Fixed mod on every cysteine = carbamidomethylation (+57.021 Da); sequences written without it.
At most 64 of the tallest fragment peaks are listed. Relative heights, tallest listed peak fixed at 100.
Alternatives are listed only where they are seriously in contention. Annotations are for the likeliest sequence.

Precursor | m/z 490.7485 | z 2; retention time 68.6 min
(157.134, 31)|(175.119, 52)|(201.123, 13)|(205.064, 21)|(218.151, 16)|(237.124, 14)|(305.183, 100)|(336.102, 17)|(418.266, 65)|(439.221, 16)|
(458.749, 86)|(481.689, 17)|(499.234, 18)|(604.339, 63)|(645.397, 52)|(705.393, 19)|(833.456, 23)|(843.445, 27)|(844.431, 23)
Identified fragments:
m/z 218.151: y2
m/z 305.183: y3
m/z 418.266: y4
m/z 645.397: y6
m/z 833.456: y8
m/z 205.064: b2
m/z 336.102: b3
m/z 201.123: y2-NH3
m/z 499.234: b5-CH4SO
m/z 458.749: p-CH4SO(2+)
Candidate: M[+15.9949]GMNIISAK (prob. 0.99)
Mods: oxidation on M1 | Molecular formula: C40H73N11O13S2 | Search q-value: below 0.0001 | Protein: L-glutamate/L-aspartate-binding protein (PA1342, Q9I402) | Protein positions: 175-183 | Organism: Pseudomonas aeruginosa | Precursor neutral mass: 979.482 Da

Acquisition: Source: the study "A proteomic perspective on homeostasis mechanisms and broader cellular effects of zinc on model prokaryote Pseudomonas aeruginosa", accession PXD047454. Origin (species): Pseudomonas aeruginosa PAO1. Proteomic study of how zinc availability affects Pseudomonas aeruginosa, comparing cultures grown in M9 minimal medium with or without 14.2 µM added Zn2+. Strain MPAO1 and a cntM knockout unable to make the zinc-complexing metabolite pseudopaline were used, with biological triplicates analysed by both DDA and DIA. Sample conditions: material: cells; medium: M9 minimal medium; time: 16 h (mid-log phase). Peptides were produced with trypsin as the protease. Spectra from Q Exactive.